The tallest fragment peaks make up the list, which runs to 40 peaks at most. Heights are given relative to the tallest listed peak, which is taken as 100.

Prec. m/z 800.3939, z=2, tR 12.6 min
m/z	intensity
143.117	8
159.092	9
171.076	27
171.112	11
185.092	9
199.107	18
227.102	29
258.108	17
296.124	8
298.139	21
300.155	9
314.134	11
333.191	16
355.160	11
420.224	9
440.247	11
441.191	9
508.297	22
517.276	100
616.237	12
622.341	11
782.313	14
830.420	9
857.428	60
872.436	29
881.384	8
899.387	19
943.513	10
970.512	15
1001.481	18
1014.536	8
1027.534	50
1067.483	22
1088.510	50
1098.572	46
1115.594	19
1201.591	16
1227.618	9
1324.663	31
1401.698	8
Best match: STSPEAGLGPWPSWK (confidence 99%)
PTMs: none; Formula: C74H106N18O22; Precursor error: +0.2 ppm; Share of listed intensity explained: 63%; Bond coverage: 9 of 14; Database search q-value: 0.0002; Observed mass: 1598.773 Da
Interpreted peaks: 517.276 -> y4 | 857.428 -> y7 | 1027.534 -> y9 | 1098.572 -> y10 | 1324.663 -> y12 | 227.102 -> int. PE | 171.076 -> b2-H2O | 298.139 -> int. PEA | 199.107 -> int. PE-CO | 258.108 -> b3-H2O | 333.191 -> y2 | 970.512 -> y8 | 171.112 -> int. GL | 355.160 -> b4-H2O | 314.134 -> int. SPE | 159.092 -> imm(W) | 185.092 -> int. SP | 1227.618 -> y11 | 420.224 -> y3 | 296.124 -> int. SPE-H2O | 143.117 -> int. GL-CO

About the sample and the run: The sample was digested using trypsin. MS/MS acquired on Orbitrap Fusion Lumos.